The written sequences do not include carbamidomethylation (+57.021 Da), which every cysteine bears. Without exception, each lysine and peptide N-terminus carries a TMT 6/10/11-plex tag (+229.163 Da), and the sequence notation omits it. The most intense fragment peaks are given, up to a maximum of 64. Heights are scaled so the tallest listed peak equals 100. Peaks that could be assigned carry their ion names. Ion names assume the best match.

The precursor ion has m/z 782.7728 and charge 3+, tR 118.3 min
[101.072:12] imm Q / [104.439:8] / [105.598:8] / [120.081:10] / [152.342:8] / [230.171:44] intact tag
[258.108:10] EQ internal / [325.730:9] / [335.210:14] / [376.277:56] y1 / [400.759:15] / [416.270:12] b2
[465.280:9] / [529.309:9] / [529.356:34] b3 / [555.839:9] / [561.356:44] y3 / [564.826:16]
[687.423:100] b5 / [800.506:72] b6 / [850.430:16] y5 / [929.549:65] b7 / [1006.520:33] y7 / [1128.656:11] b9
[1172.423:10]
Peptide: SVITGLEQALVGVCEGQK (prob. 99%)
Elemental formula: C96[13C]8H178N24[15N]2O32S | Calculated monoisotopic mass: 2345.3030 Da | Precursor mass error: -2.7 ppm | Bonds covered: 10 of 17 | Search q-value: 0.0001 | From protein: peptidylprolyl isomerase (fkbp11, Q7ZZA3) | Taxon: Danio rerio | Neutral mass: 2345.297 Da | Order taken from the database: S1-V2, T4-G5, Q8-A9, L10-V11, G12-V13, C14-E15, G16-Q17

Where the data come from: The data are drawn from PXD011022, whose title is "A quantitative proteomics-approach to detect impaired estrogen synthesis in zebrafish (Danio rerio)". The sample is from Danio rerio. The proteins had been digested by trypsin. Note that the instrument was Q Exactive.